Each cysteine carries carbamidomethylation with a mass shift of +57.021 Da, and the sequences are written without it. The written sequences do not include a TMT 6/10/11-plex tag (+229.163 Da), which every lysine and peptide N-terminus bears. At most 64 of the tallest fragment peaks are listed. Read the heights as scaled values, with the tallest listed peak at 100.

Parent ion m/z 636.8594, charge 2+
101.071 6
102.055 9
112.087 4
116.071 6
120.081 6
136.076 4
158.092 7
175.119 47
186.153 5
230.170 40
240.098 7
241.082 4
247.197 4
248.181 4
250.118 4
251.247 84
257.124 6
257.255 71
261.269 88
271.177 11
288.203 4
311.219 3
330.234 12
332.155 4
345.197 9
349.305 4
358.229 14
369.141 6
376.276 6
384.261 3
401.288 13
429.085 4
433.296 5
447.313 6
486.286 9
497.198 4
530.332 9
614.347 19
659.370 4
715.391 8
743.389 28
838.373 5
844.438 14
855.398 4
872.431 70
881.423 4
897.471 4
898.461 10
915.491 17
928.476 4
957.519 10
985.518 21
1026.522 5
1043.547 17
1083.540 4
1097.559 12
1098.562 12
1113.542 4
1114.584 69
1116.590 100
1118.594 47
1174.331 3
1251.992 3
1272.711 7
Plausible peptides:
1. QQQEELIR	99%
Elemental formula: C51[13C]4H94N15[15N]O18
Precursor mass error: +0.5 ppm
Matched intensity: 39%
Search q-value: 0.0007
From protein: ACB domain-containing protein (MGAL_10B029558, A0A8B6H166)
Residues: 228-235
Protein's organism: Mytilus galloprovincialis
Residues the ladder does not order: none
Labelled peaks:
  872.431 b5+
  175.119 y1+
  230.170 intact tag
  743.389 b4+
  985.518 b6+
  614.347 b3+
  915.491 y7+
  844.438 a5+
  358.229 b1+
  401.288 y3+
  330.234 a1+
  271.177 y2-NH3+
  957.519 a6+
  898.461 y7-NH3+
  102.055 Imm-E
  530.332 y4+
  486.286 b2+
  715.391 a4+
  1272.711 p+
  158.092 y1-NH3+
  101.071 Imm-Q
  288.203 y2+
  659.370 y5+
  897.471 y7-H2O+
  112.087 Imm-R-NH3
  855.398 b5-NH3+
  384.261 y3-NH3+

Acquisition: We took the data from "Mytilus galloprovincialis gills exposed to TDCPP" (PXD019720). Species sampled: Mytilus galloprovincialis. Sample details: run type: fraction series; material: gills; mixed conditions: control, solvent control (acetone) and TDCPP 10 µg/L at 7 and 28 days; extract: high pH reversed-phase peptide fraction; fraction: fraction 1. Proteins were cut into peptides with trypsin. The instrument used was LTQ Orbitrap Elite.